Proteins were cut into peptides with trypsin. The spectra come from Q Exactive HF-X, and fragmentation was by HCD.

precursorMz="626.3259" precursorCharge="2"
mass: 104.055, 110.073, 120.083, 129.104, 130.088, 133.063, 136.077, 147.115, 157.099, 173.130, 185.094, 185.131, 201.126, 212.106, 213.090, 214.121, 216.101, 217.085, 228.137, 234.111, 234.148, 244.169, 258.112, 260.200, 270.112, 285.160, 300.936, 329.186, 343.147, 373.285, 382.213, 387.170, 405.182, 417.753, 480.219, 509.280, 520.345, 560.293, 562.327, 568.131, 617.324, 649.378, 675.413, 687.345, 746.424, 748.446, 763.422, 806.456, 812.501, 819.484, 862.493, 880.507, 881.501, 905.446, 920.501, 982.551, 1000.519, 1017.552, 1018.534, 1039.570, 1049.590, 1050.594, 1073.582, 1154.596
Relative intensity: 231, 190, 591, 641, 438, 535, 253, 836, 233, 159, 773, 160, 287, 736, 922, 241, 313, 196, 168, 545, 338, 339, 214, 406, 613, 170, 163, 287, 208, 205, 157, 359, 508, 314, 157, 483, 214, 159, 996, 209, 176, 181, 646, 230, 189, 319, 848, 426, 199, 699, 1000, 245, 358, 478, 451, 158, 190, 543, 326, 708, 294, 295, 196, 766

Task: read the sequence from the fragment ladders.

From precursor m/z 626.3259 and charge 2+, the neutral mass comes to 1250.637 Da.

y-ion ladder, read starting at the C-terminus, from H2O plus a proton (19.018):
y1 147.115: +128.097 = K
y2 260.200: +113.085 = L/I
y3 373.285: +113.085 = L/I
y(n) 748.446: +375.161 = a gap (residues unknown)
y(n) 819.484: +71.038 = A
y(n) 982.551: +163.067 = Y
y(n) 1039.570: +57.019 = G
y(n) 1154.596: +115.026 = D
Difference between MH+ and the last y ion: 97.05 = P

b series, read from the N-terminus, starting from a proton (1.007):
b2 213.090: +212.083 = a gap that fits D + P (order open)
b3 270.112: +57.022 = G

Together the steps give PDGYA<gap 375.161>LLK, with each open stretch written as its mass. Read L as L or I.

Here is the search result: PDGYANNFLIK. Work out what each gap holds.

The gap of 375.161 is NNF, calculated 375.154.
Its calculated mass is 1250.630 Da, and the precursor gives 1250.637.

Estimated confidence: secure
Fragment matches: b2 = 213.090, y1 = 147.115, a2 = 185.094, y10 = 1154.596, y9 = 1039.570, y7 = 819.484, y1-18 = 129.104, b3 = 270.112, Imm-F = 120.083, y1-17 = 130.088, y2 = 260.200, y6 = 748.446, Imm-Y = 136.077, y3 = 373.285, p-18(2+) = 617.324, y8 = 982.551